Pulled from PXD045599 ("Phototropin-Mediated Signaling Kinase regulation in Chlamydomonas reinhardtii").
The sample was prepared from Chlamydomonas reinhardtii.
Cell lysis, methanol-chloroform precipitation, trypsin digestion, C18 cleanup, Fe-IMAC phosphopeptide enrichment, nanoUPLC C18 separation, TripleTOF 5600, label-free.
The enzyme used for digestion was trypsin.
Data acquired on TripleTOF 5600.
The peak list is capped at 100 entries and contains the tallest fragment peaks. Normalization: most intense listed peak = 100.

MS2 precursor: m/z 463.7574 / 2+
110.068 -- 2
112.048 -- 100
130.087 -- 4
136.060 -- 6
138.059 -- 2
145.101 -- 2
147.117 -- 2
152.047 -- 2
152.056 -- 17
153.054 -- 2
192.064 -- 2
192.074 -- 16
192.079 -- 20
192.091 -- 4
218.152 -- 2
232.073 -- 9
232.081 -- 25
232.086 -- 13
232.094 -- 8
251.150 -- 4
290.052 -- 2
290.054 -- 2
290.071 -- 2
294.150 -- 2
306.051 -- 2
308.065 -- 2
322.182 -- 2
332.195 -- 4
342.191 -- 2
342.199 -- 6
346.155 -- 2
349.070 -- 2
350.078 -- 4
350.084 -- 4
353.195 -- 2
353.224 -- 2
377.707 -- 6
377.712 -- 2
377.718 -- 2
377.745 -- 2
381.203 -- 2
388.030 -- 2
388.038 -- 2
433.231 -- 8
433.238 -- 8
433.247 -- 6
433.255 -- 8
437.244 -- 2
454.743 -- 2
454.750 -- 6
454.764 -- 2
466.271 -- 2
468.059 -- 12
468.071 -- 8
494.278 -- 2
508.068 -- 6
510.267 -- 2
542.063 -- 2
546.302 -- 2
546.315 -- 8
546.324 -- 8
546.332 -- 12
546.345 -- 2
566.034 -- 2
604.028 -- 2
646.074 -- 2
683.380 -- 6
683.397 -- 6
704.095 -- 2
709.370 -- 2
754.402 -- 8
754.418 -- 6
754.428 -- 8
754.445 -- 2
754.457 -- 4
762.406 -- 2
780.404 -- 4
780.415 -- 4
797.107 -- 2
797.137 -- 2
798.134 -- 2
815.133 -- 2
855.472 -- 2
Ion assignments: 433.238 y5, 546.324 y6, 454.750 p-H2O²⁺, 683.380 y7, 754.418 y8, 130.087 y1-NH3, 332.195 y4, 780.404 b9, 110.068 immonium H, 218.152 y2, 342.191 y7²⁺, 377.712 y8²⁺, 494.278 b5, 709.370 b8, 855.472 y9
Match: ATAHLTGGAK
Reliability: 0.90
Modifications: none | Chemical formula: C39H67N13O13 | Theoretical neutral mass: 925.4981 Da | Backbone bonds with an ion: 8 of 9 | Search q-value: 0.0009 | Residues the ladder does not order: none